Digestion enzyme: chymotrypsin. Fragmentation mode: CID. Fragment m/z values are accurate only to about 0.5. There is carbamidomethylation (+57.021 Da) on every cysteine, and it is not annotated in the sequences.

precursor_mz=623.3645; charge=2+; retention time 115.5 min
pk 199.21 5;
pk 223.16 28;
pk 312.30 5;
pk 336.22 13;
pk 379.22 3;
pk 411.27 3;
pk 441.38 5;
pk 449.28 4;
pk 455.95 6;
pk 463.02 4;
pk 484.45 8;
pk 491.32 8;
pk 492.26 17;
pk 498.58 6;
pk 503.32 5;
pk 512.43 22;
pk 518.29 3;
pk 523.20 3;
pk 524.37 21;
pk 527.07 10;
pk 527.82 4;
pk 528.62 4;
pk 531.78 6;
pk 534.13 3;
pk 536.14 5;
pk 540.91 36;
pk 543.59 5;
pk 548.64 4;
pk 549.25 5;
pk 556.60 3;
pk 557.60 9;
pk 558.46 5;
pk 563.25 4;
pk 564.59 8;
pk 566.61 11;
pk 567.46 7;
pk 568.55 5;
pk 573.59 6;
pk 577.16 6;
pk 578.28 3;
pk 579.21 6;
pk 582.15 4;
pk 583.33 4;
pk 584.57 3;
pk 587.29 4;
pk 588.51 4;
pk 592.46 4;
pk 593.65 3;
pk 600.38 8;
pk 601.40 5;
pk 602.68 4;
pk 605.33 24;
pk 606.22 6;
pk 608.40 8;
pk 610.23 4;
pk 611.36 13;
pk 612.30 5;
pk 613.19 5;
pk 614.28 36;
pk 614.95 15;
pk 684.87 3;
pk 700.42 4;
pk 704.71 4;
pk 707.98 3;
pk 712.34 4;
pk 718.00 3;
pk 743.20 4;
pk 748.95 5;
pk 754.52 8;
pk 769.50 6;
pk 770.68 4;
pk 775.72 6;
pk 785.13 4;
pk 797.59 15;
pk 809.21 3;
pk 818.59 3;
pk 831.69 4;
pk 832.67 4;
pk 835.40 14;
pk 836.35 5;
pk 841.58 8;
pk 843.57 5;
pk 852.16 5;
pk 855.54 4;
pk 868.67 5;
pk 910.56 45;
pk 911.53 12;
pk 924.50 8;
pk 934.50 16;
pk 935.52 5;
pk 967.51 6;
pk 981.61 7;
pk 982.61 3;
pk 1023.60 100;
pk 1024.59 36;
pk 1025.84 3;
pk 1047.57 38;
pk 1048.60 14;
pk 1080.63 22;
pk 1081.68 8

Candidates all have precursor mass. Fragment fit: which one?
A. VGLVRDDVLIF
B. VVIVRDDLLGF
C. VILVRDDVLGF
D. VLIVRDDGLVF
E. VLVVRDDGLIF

Choice B (VVIVRDDLLGF).

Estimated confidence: confident
Fragment assignments: y2 = 223.16, y3 = 336.22, y4 = 449.28, y7 = 835.40, y8 = 934.50, y9 = 1047.57, y9++ = 524.37, b2 = 199.21, b3 = 312.30, b4 = 411.27, b5 = 567.46, b7 = 797.59, b8 = 910.56, b9 = 1023.60, b9++ = 512.43, b10 = 1080.63, b10++ = 540.91, a7 = 769.50, prec-H2O++ = 614.28, y7 iso1 = 836.35, b8 iso1 = 911.53, y8 iso1 = 935.52, b9 iso1 = 1024.59, y9 iso1 = 1048.60, b10 iso1 = 1081.68